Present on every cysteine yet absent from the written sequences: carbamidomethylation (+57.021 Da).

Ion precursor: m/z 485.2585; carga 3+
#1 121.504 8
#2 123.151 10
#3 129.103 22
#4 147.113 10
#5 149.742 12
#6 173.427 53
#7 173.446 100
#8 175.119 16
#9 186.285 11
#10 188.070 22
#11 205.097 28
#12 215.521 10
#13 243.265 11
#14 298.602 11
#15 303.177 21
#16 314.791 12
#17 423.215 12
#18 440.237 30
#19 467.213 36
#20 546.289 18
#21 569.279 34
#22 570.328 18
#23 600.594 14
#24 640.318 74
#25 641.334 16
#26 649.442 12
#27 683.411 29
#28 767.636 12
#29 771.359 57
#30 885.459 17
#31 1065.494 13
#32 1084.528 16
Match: KQLEALMAEHQR
Certainty: very strong, 99%
PTMs: none
Molecular formula: C61H104N20O19S
Precursor error: +2.0 ppm
Explained intensity: 40%
Cleavages seen: 8 of 11
Precursor neutral mass: 1452.754 Da
Assignments:
mz,ion
640.318,y5
771.359,y6
569.279,y4
440.237,y3
683.411,b6
303.177,y2
570.328,b5
175.119,y1
1084.528,y9
423.215,y3-NH3

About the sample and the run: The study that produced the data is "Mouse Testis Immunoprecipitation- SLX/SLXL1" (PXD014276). Sample from Mus musculus. The sample: material: testis lysate; treatment: SLX/SLXL1 antibody immunoprecipitation. Proteins were subjected to digestion with trypsin. Fragmentation method: HCD.